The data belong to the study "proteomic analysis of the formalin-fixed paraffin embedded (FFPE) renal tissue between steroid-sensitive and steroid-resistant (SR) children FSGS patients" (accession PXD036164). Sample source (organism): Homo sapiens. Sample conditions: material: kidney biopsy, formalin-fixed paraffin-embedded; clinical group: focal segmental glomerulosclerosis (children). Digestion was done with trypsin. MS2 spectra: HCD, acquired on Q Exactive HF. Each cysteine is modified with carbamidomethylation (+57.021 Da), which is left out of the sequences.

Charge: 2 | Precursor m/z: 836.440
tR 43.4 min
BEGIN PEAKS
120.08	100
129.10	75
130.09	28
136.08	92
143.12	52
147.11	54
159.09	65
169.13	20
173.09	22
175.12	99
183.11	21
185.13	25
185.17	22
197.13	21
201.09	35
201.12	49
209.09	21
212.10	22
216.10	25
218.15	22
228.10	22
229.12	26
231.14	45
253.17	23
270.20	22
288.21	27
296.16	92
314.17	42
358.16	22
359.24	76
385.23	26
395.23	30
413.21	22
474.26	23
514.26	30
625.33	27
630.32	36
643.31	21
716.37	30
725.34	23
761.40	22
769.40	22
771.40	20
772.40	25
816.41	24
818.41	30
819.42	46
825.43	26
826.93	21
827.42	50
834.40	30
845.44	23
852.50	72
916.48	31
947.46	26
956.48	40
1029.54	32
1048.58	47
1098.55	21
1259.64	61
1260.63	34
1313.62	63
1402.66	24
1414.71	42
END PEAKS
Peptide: LRDEELAELEDALR
Reliability: 99%
Alternatives: none in contention
Mods: none | Formula: C70H118N20O27 | Calculated mass: 1670.8475 Da | Cleavages seen: 11 of 13
Peak labels: 175.12 = y1 | 253.17 = b2-NH3 | 270.20 = b2 | 288.21 = y2 | 296.16 = int. ELA-H2O | 314.17 = int. ELA | 358.16 = int. LED | 359.24 = y3 | 385.23 = b3 | 474.26 = y4 | 514.26 = b4 | 643.31 = b5 | 827.42 = b7 | 845.44 = y7 | 916.48 = y8 | 956.48 = b8 | 1029.54 = y9 | 1313.62 = b11 | 1402.66 = y12